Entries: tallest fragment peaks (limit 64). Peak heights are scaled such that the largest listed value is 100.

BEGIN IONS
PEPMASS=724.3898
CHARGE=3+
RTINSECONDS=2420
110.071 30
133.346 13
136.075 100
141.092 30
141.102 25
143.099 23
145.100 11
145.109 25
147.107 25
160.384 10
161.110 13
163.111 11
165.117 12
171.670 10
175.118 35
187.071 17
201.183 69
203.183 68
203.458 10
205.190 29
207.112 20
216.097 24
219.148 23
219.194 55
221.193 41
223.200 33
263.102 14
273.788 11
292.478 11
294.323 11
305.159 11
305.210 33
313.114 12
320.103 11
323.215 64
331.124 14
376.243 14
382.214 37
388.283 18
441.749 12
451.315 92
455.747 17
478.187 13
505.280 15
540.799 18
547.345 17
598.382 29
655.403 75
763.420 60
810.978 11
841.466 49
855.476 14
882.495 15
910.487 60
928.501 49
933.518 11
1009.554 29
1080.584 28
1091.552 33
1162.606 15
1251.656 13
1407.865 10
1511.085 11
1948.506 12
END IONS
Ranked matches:
* K(+304.21)NTDFVAYSGEGFK(+304.21) [0.90]
* (+304.21)-KNTDFVAYSGEGFK(+304.21) [0.05]
Theoretical neutral mass: 2170.1520 Da
Precursor mass error: -2.0 ppm
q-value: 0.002
Order not fixed by the main ion series: K1-N2, T3-D4, G10-E11
Peak annotations (first sequence): 136.075: immonium Y, 451.315: y1, 655.403: y3, 763.420: b4, 910.487: b5, 841.466: y5, 928.501: y6, 382.214: b4++, 1091.552: y7, 305.210: tag ion, 1009.554: b6, 598.382: y2, 1080.584: b7, 216.097: internal NT, 540.799: b7++, 187.071: internal GE, 547.345: b2, 455.747: b5++, 882.495: a5, 1162.606: y8, 505.280: b6++, 263.102: internal DF, 331.124: internal NTD, 478.187: internal NTDF, 313.114: internal NTD-H2O

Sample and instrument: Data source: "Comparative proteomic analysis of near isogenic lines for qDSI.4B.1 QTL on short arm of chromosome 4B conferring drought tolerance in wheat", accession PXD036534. Biological source: Triticum aestivum. The sample: strain: near-isogenic line pair qDSI.4B.1-8; material: flag leaf; time: 7 days after anthesis; fraction: 8. Enzymatic digestion was performed using trypsin. The peptides were measured on Q Exactive HF.